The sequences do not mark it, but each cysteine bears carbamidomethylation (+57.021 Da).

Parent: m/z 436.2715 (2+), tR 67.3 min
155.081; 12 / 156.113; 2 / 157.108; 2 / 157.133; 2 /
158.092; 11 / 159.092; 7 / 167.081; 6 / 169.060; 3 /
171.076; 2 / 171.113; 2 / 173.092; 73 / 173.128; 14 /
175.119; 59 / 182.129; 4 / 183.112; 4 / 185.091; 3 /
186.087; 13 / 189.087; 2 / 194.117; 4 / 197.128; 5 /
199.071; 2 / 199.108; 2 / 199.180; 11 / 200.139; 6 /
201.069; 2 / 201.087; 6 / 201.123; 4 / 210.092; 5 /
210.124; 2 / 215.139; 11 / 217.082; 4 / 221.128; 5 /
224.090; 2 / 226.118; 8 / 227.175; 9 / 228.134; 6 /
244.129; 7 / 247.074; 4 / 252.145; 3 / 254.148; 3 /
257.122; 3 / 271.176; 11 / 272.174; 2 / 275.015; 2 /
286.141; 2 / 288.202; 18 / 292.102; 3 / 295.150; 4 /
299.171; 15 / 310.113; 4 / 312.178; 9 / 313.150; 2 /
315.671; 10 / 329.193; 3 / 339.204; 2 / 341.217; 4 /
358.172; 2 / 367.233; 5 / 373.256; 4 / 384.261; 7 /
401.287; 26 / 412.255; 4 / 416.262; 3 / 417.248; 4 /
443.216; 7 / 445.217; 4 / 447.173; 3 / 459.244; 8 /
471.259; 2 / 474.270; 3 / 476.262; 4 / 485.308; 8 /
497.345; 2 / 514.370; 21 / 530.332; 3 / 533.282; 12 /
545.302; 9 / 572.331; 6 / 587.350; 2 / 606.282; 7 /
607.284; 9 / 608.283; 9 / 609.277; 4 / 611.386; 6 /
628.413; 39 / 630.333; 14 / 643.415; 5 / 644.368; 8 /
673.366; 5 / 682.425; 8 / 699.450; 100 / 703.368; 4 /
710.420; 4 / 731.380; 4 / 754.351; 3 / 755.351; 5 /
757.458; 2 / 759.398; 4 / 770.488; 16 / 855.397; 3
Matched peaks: y1+ = 175.119 | y2+ = 288.202 | y3+ = 401.287 | y4+ = 514.370 | y5+ = 628.413 | y6+ = 699.450 | y7+ = 770.488 | b2+ = 173.092 | b3+ = 244.129 | b4+ = 358.172 | b5+ = 471.259 | y1-H2O+ = 157.108 | y1-NH3+ = 158.092 | y2-NH3+ = 271.176 | y3-NH3+ = 384.261 | y4-NH3+ = 497.345 | y5-NH3+ = 611.386 | y6-NH3+ = 682.425 | b2-H2O+ = 155.081 | b3-H2O+ = 226.118 | internal AN = 186.087 | internal LL-CO = 199.180 | internal NL-CO = 200.139 | internal LL = 227.175 | internal NL = 228.134 | internal AAN = 257.122 | internal ANL = 299.171 | internal NLL = 341.217 | internal ANLL = 412.255
Call: TAANLLLR, almost certain
PTMs: none; Calculated mass: 870.5287 Da; Bonds covered: 7 of 7; From protein: serine-type D-Ala-D-Ala carboxypeptidase (SPO2739, Q5LPW0); Residues: 371-378; Organism: Ruegeria pomeroyi; Residues the ladder does not order: none

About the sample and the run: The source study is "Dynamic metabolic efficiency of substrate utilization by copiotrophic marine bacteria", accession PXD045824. Species listed for the study: Alteromonas macleodii and Ruegeria pomeroyi DSS-3. The protein sample was treated with trypsin for digestion. The data come from Orbitrap Fusion.